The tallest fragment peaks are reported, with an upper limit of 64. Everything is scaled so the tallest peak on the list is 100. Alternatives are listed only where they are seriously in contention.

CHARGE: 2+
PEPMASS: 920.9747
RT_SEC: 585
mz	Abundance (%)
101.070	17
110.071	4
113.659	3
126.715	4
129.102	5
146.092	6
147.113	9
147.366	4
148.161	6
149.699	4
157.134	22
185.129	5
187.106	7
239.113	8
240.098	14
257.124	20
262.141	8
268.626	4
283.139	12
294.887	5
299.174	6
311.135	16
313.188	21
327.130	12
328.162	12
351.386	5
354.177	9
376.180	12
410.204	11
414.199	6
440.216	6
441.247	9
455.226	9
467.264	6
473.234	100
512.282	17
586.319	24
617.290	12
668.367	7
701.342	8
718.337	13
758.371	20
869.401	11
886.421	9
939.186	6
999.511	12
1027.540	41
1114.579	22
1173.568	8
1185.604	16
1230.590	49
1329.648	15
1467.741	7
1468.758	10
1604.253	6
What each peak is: 147.113 [y1] | 262.141 [y2] | 376.180 [y3] | 473.234 [y4] | 586.319 [y5] | 701.342 [y6] | 758.371 [y7] | 886.421 [y8] | 999.511 [y9] | 1173.568 [y11] | 1230.590 [y12] | 1329.648 [y13] | 185.129 [b2] | 313.188 [b3] | 441.247 [b4] | 512.282 [b5] | 668.367 [b7] | 129.102 [y1-H2O] | 455.226 [y4-H2O] | 869.401 [y8-NH3] | 157.134 [a2] | 257.124 [int QQ] | 299.174 [int QAV] | 327.130 [int PND] | 328.162 [int QQA] | 414.199 [int LQGD] | 440.216 [int DLPN] | 101.070 [imm. Q]
Ranked matches:
1. AIQQAVGSSLQGDLPNDK: 99%
Modifications: none | Elemental formula: C77H129N23O29 | Calculated monoisotopic mass: 1839.9327 Da | Error: +1.2 ppm | Explained intensity: 64% | Backbone bonds with an ion: 15 of 17

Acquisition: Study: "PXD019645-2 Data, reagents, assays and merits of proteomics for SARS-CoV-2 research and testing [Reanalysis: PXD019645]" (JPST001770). The digesting enzyme was trypsin. Measurements were performed with Orbitrap Fusion Lumos as the instrument.